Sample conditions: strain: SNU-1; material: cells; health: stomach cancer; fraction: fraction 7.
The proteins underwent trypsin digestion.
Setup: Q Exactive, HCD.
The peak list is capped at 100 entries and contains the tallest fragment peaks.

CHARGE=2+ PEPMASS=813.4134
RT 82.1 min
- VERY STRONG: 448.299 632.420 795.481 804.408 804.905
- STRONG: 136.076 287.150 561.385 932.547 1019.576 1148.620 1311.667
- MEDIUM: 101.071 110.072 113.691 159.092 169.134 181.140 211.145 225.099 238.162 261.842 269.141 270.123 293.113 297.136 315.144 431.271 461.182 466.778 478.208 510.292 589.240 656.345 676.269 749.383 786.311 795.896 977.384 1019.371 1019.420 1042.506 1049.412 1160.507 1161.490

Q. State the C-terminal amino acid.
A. Residue: arginine (R).

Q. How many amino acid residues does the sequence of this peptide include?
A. A total of 13 residues.

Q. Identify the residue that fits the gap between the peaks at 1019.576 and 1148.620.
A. The spacing of 129.044 matches glutamate (E), whose residue mass is 129.043.

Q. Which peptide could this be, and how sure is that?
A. QWYESHYALPLGR(+6) (prob. 0.99)

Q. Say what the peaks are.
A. 101.071 a1+ | 110.072 immonium H | 136.076 immonium Y | 159.092 immonium W | 181.140 y1+ | 211.145 internal LP | 225.099 internal SH | 238.162 y2+ | 287.150 a2+ | 293.113 internal YE | 297.136 b2-H2O+ | 315.144 b2+ | 431.271 y4-NH3+ | 448.299 y4+ | 461.182 b3-NH3+ | 466.778 y8++ | 478.208 b3+ | 510.292 y9++ | 561.385 y5+ | 589.240 b4-H2O+ | 632.420 y6+ | 656.345 y11++ | 676.269 b5-H2O+ | 749.383 y12++ | 795.481 y7+ | 804.408 parent-H2O++ | 804.905 parent-NH3++ | 932.547 y8+ | 977.384 b7-NH3+ | 1019.576 y9+ | 1148.620 y10+ | 1160.507 b9-H2O+ | 1161.490 b9-NH3+ | 1311.667 y11+

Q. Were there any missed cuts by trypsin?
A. None.

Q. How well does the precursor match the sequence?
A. Calc. m/z 813.4120, error +1.8 ppm.